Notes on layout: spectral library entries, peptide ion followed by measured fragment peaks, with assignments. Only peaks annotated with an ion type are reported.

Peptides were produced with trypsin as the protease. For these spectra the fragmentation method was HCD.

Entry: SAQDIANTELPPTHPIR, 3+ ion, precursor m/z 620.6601
    picco 86.097: 100 <imm(L/I)>
    picco 817.468: 49 <y7>
    picco 175.119: 44 <y1>
    picco 131.082: 41 <a2>
    picco 101.071: 35 <imm(Q)>
    picco 409.238: 23 <y7++>
    picco 159.077: 21 <b2>
    picco 244.093: 20 <internal QD>
    picco 110.072: 18 <imm(H)>
    picco 720.415: 18 <y6>
    picco 201.123: 17 <internal DI-CO>
    picco 385.254: 16 <y3>
    picco 102.055: 13 <imm(E)>
    picco 216.098: 13 <internal NT>
    picco 87.056: 10 <imm(N)>
    picco 360.711: 9 <y6++>
    picco 269.124: 9 <b3-H2O>
    picco 231.099: 8 <internal TE>
    picco 402.164: 8 <b4>
    picco 930.554: 7 <y8>
    picco 287.134: 7 <b3>
    picco 198.087: 7 <internal NT-H2O>
    picco 433.219: 7 <internal PPTH>
    picco 158.093: 7 <y1-NH3>
    picco 112.087: 6 <imm(R-NH3)>
    picco 186.088: 5 <internal AN>
    picco 229.118: 5 <internal DI>
    picco 213.087: 5 <internal TE-H2O>
    picco 200.103: 5 <internal AQ>
    picco 800.436: 5 <y7-NH3>
Est. probability: 0.99